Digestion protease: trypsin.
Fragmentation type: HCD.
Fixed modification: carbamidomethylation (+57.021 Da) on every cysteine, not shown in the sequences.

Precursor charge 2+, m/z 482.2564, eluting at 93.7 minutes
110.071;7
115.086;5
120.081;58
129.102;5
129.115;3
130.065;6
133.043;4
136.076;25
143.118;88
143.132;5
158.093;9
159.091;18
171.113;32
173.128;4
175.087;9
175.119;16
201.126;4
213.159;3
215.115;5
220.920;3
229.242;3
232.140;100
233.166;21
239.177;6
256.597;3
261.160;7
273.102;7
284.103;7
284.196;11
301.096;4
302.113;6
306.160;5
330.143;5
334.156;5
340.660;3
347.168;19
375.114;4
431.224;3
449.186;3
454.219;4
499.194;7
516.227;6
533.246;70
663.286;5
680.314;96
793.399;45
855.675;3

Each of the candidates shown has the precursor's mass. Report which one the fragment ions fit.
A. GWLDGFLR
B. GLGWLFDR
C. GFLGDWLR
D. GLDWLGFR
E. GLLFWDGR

E
Totals of matched b and y ions: 1 for A, 3 for B, 1 for C, 3 for D and 9 for E.

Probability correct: 99%
Peaks accounted for: {"120.08": "F immonium", "129.12": "R immonium", "143.12": "a2", "158.09": "y1-NH3", "159.09": "W immonium", "171.11": "b2", "175.12": "y1", "215.12": "y2-NH3", "232.14": "y2", "233.17": "internal LF-CO", "261.16": "internal LF", "284.20": "b3", "302.11": "internal WD", "306.16": "internal FW-CO", "330.14": "y3-NH3", "334.16": "internal FW", "340.66": "y5++", "347.17": "y3", "533.25": "y4", "663.29": "y5-NH3", "680.31": "y5", "793.40": "y6"}